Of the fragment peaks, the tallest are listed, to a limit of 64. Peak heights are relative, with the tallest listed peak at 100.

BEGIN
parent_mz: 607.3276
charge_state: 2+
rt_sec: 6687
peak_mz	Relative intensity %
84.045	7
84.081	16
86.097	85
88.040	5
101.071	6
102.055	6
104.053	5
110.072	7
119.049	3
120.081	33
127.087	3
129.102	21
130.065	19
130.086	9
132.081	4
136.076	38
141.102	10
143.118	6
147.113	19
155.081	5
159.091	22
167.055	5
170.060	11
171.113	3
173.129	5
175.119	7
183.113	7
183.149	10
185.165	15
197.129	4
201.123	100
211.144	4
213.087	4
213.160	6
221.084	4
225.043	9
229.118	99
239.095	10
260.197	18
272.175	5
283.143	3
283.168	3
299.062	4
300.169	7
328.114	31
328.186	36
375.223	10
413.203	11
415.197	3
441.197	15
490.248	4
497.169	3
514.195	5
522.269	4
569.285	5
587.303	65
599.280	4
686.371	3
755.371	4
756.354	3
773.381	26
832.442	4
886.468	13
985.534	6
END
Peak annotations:
147.113,y1+ +K
260.197,y2+ +L
375.223,y3+ +D
490.248,y4+ +D
587.303,y5+ +P
773.381,y6+ +W
886.468,y7+ +L
985.534,y8+ +V
229.118,b2+ +DL
328.186,b3+ +V
129.102,y1-H2O+
130.086,y1-NH3+
755.371,y6-H2O+
756.354,y6-NH3+
88.040,a1+
201.123,a2+
185.165,internal-LV-CO
213.087,internal-PD
213.160,internal-LV
272.175,internal-LW-CO
300.169,internal-LW
328.114,internal-PDD
441.197,internal-PDDL
514.195,internal-WPDD
84.081,Imm-K-NH3
86.097,Imm-L/I
159.091,Imm-W
Best hit: DLVLWPDDLK, 0.99
Formula: C57H88N12O17
Mass error: +1.3 ppm
Measured neutral mass: 1212.641 Da
Residues the ladder does not order: D1-L2

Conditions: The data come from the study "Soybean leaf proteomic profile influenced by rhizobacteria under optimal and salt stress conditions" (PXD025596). Organism: Glycine max. The protease used was trypsin. The instrument in this experiment was Q Exactive HF.